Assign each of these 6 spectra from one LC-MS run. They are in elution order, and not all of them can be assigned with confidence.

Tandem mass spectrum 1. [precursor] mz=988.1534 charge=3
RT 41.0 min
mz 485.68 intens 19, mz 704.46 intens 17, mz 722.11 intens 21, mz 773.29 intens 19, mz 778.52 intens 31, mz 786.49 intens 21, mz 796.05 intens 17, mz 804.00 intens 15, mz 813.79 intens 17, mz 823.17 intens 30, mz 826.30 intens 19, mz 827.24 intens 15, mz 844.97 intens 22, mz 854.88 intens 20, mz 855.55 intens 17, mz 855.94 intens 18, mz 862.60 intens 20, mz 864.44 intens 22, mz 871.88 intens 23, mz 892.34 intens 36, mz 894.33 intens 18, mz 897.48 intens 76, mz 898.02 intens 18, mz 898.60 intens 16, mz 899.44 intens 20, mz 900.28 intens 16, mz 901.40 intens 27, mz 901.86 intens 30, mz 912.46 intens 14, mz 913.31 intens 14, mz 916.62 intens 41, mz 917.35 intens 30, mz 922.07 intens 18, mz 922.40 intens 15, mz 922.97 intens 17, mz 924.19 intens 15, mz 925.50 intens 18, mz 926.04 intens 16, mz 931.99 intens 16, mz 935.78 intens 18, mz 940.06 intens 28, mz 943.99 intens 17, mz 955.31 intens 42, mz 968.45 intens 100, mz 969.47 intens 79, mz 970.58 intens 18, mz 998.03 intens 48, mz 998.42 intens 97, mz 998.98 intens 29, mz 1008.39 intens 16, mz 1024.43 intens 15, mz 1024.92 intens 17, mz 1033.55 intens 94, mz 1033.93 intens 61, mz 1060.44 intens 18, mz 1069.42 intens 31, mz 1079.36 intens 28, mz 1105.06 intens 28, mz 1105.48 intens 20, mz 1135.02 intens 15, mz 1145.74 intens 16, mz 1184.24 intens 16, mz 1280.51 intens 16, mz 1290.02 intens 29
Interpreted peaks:
| m/z | ion |
|---|---|
| 968.45 | b11+ |
| 998.42 | y25++ |
| 1033.55 | y26++ |
| 897.48 | b10+ |
| 1069.42 | y27++ |
| 826.30 | b9+ |
| 912.46 | y10+ |
Candidate peptides:
  PIEAAMAAAAAPGSGNGVGGGGGTAGPGSGAGTLPR - 60%
  anything else - 40%

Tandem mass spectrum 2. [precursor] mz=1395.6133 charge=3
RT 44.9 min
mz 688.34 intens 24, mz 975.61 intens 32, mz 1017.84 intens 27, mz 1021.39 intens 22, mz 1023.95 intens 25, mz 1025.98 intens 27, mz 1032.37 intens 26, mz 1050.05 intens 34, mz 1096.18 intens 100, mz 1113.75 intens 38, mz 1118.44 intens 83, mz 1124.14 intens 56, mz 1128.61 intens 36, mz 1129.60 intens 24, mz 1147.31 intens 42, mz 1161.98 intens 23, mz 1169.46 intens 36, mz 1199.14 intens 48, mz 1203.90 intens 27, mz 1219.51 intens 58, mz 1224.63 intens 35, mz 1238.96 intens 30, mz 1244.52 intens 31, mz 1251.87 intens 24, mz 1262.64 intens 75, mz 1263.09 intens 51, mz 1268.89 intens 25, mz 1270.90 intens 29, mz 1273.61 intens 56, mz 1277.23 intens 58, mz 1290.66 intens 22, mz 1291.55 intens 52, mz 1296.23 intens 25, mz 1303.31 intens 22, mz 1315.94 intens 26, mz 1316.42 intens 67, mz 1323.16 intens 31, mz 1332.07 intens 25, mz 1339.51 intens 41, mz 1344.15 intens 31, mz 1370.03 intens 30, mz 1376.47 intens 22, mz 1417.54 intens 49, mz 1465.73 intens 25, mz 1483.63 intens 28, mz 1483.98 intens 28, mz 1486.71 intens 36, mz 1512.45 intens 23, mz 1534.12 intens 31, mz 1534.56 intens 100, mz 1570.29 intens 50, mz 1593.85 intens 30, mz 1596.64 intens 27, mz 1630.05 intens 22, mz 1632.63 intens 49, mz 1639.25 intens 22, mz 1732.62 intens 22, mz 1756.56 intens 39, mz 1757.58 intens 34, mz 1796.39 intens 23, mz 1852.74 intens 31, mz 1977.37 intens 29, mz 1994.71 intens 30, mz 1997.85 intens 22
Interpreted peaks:
| m/z | ion |
|---|---|
| 1534.56 | b30++ |
| 1096.18 | b22++ |
| 1118.44 | y9+ |
| 1219.51 | y10+ |
| 1323.16 | b26++ |
| 1994.71 | y17+ |
| 1483.98 | b29++ |
| 1032.37 | b21++ |
| 688.34 | b6-NH3+ |
| 1021.39 | y8+ |
| 1290.66 | y11+ |
Candidate peptides:
  N[Deamidated]PHVQQAAQNAAMGAAQGAMNQPQTQYSATPNYTYSNEM - 20%
  NPHVQQAAQNAAMGAAQGAMNQPQTQYSATPNYTYSNEM with an M+1 precursor - 5%
  NPHVQ[Deamidated]QAAQNAAMGAAQGAMNQPQTQYSATPNYTYSNEM - 5%
  NPHVQQAAQN[Deamidated]AAMGAAQGAMNQPQTQYSATPNYTYSNEM - 5%
  anything else - 65%

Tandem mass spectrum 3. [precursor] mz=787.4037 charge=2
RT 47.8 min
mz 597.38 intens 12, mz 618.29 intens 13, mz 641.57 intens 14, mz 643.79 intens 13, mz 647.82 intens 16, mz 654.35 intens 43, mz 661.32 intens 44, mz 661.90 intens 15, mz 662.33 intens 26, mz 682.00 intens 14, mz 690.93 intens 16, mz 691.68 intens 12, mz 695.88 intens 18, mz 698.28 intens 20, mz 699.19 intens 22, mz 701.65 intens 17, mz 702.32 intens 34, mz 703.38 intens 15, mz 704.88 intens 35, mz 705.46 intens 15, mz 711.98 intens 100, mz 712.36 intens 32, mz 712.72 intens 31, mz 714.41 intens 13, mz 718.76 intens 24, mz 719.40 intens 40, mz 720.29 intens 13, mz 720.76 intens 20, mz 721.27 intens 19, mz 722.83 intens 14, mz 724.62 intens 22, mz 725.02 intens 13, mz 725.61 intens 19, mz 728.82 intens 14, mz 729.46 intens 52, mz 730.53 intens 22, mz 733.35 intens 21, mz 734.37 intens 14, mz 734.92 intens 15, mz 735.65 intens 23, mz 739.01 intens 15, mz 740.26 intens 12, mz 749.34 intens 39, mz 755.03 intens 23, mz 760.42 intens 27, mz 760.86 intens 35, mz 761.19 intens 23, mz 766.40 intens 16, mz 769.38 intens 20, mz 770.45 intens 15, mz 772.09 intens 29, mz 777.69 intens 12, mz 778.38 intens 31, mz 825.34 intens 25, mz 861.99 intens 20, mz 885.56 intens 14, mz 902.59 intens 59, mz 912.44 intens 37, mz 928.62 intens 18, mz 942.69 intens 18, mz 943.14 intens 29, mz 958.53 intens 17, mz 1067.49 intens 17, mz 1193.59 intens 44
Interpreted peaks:
| m/z | ion |
|---|---|
| 661.32 | b13++ |
| 1193.59 | b12+ |
| 749.34 | y7+ |
| 912.44 | b9+ |
| 704.88 | b14++ |
| 778.38 | prec-H2O++ |
| 662.33 | y6+ |
| 825.34 | b8+ |
Candidate peptides:
  KPVDWGAASPAIQSF - 55%
  anything else - 45%

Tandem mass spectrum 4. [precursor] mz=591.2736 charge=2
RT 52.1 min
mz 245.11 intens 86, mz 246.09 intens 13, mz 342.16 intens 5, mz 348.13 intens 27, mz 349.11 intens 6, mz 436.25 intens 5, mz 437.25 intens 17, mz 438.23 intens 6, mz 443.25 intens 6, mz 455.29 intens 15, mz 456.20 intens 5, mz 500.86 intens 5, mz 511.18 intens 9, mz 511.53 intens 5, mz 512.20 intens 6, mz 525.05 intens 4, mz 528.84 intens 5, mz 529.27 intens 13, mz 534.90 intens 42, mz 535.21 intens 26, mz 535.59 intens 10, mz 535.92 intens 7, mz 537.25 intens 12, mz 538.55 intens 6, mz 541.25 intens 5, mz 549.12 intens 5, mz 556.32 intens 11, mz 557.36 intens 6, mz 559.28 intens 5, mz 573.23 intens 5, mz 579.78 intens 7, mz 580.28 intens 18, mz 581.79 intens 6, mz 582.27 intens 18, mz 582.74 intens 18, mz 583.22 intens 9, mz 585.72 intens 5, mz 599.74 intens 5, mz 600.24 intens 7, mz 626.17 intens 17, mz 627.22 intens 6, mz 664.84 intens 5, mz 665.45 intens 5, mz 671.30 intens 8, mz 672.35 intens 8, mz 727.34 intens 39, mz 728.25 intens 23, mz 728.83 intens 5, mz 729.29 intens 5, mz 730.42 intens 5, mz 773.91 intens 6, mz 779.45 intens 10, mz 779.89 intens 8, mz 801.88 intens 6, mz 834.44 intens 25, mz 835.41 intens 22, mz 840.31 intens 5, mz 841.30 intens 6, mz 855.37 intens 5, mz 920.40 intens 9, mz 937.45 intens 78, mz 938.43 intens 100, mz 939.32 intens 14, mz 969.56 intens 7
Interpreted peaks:
| m/z | ion |
|---|---|
| 245.11 | y2+ |
| 937.45 | b8+ |
| 727.34 | y6+ |
| 348.13 | y3+ |
| 834.44 | b7+ |
| 728.25 | y6+ isotope |
| 582.27 | prec-H2O++ |
| 626.17 | y5+ |
| 437.25 | b4-H2O+ |
| 455.29 | b4+ |
| 556.32 | b5+ |
| 511.18 | y4+ |
| 671.30 | b6+ |
| 627.22 | y5+ isotope |
| 456.20 | b4+ isotope |
| 342.16 | b3+ |
| 840.31 | y7+ |
Candidate peptides:
  EVLITDYCPE - 99%
Precursor mass error: +0.4 ppm | Organism: Mus musculus

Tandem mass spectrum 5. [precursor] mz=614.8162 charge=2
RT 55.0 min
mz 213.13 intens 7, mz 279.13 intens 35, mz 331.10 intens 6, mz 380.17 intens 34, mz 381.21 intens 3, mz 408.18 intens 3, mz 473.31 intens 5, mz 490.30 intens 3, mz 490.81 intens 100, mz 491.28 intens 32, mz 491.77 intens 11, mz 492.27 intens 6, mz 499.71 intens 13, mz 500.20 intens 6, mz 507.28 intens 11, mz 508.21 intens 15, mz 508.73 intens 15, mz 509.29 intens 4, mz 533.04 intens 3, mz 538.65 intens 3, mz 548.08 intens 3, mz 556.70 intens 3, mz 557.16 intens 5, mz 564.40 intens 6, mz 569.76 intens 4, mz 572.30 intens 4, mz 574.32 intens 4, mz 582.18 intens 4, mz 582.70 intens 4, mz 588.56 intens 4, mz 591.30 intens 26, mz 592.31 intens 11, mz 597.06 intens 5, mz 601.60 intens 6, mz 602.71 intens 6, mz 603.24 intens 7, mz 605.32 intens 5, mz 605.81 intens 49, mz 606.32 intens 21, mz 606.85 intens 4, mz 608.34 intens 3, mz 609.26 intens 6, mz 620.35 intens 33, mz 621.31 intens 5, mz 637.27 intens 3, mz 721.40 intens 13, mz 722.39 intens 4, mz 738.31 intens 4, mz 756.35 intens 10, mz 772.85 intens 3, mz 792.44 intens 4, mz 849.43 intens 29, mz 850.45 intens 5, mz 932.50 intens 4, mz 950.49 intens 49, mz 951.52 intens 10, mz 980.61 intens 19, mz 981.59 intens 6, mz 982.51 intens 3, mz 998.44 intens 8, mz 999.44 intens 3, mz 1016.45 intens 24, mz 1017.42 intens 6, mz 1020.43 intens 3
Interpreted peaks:
| m/z | ion |
|---|---|
| 605.81 | prec-H2O++ |
| 950.49 | b8+ |
| 279.13 | y2+ |
| 380.17 | y3+ |
| 620.35 | b5+ |
| 849.43 | b7+ |
| 591.30 | y5-H2O+ |
| 1016.45 | y8+ |
| 508.21 | y4+ |
| 721.40 | b6+ |
| 592.31 | y5-H2O+ isotope |
| 951.52 | b8+ isotope |
| 756.35 | y6+ |
| 998.44 | y8-H2O+ |
| 213.13 | b2+ |
| 1017.42 | y8+ isotope |
| 609.26 | y5+ |
| 850.45 | b7+ isotope |
| 473.31 | b4+ |
| 621.31 | b5+ isotope |
| 738.31 | y6-H2O+ |
| 722.39 | b6+ isotope |
| 932.50 | b8-H2O+ |
| 490.30 | y4-H2O+ |
| 381.21 | y3+ isotope |
Candidate peptides:
  VIPYFTQTPY - 99%
Precursor mass error: +0.2 ppm | Organism: Mus musculus

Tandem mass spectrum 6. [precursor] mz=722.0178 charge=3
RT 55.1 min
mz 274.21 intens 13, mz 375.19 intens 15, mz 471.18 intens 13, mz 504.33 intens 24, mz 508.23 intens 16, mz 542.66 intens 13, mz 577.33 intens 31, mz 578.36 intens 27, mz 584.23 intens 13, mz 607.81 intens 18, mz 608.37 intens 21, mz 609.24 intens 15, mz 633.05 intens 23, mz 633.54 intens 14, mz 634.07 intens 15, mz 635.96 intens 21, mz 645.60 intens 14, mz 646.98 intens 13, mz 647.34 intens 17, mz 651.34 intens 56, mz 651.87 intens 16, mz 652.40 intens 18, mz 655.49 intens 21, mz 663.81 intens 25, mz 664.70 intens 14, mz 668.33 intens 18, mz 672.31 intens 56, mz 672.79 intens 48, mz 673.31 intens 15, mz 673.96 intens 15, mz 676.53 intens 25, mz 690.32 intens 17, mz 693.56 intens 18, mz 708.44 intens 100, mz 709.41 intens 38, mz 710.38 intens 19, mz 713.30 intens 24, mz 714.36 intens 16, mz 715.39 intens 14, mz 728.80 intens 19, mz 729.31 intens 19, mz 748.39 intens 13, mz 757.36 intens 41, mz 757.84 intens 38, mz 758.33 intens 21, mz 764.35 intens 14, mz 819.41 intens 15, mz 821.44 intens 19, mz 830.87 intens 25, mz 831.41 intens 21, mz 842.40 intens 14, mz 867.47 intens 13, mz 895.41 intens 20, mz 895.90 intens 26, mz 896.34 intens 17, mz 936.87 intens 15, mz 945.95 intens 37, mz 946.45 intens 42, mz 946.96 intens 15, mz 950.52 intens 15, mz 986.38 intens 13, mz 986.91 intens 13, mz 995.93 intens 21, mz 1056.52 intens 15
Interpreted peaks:
| m/z | ion |
|---|---|
| 708.44 | y6+ |
| 651.34 | y5+ |
| 672.31 | b12++ |
| 757.36 | b14++ |
| 709.41 | y6+ isotope |
| 945.95 | b17++ |
| 830.87 | b15++ |
| 504.33 | y4+ |
| 895.41 | b16++ |
| 728.80 | b13++ |
| 821.44 | y7+ |
| 607.81 | b11++ |
| 375.19 | y3+ |
| 950.52 | y8+ |
| 274.21 | y2+ |
Candidate peptides:
  HEFTAECPSVLELGFETVR - 99%
Precursor mass error: +0.4 ppm | Organism: Mus musculus

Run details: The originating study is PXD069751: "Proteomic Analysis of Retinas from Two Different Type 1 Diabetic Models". The sample was obtained from Mus musculus. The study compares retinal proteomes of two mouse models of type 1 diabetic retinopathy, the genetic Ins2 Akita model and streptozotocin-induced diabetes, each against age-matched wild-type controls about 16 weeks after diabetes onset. Sample conditions: material: retina. Protease used: trypsin. These are CID spectra acquired on Orbitrap Eclipse. Fragment masses are of low resolution, good to about 0.5 m/z.